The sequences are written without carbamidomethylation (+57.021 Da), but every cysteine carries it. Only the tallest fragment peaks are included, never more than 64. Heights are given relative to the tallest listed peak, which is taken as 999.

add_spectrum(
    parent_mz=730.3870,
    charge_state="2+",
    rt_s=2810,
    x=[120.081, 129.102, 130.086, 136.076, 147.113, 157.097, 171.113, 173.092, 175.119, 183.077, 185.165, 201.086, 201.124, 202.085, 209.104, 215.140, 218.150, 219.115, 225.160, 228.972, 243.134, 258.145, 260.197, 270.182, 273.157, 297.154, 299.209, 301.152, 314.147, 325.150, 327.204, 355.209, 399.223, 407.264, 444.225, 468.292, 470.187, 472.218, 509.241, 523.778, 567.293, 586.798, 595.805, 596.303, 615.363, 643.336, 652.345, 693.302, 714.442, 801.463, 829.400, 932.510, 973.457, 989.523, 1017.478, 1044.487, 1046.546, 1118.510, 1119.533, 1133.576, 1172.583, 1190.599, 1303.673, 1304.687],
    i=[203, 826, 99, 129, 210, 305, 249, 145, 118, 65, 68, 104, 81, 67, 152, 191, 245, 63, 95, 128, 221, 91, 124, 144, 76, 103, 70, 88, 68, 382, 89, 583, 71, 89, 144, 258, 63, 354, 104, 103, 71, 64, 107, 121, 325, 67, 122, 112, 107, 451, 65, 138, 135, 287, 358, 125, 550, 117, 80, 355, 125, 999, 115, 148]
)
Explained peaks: 120.081 imm(F); 129.102 a2; 130.086 y1-NH3; 147.113 y1; 157.097 b2; 171.113 internal IG; 201.124 y2-NH3; 209.104 internal HA; 218.150 y2; 258.145 internal IGS; 270.182 b3; 299.209 a4; 327.204 b4; 355.209 y3; 468.292 y4; 523.778 y10^2; 567.293 y11^2; 586.798 y12-H2O^2; 595.805 y12^2; 596.303 y12^2 iso1; 615.363 y5; 643.336 y13-H2O^2; 652.345 y13^2; 801.463 y7; 932.510 y8; 989.523 y9; 1046.546 y10; 1133.576 y11; 1172.583 y12-H2O; 1190.599 y12; 1303.673 y13; 1304.687 y13 iso1
Candidate: GVIGSGGMSVFLHAK, probability 99%
Modified residues: none; Chemical formula: C65H106N18O18S; Precursor mass error: -4.0 ppm; Explained intensity: 65%; Backbone bonds with an ion: 12 of 14; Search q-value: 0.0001; Precursor neutral mass: 1458.759 Da; Order not shown by the fragments: G1-V2, S9-V10

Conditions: The sample: organism: Metallosphaera javensis; material: whole cells; treatment: none (host monoculture). Protein digestion was performed with trypsin. Spectra were recorded on Orbitrap Exploris 480 using HCD fragmentation.